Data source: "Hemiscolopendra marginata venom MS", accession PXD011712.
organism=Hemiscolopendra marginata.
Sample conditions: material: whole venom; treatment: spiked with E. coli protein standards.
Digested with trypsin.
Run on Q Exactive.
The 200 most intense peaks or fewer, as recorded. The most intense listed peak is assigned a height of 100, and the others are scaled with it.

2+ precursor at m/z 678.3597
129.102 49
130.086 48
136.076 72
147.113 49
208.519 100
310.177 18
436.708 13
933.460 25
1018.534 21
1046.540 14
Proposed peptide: GLEGRWYAIYK (0.90)
Modified residues: none
Molecular formula: C65H94N16O16
Precursor mass error: +1.1 ppm
Share of listed intensity explained: 67%
Backbone bonds with an ion: 3 of 10
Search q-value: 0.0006
From protein: Venom protein (A0A646QDU8)
Precursor neutral mass: 1354.705 Da
Stretches of unproven order: G1-A8
Peaks accounted for: 147.113 [y1], 310.177 [y2], 933.460 [b8], 1046.540 [b9], 129.102 [y1-H2O], 130.086 [y1-NH3], 136.076 [immonium Y]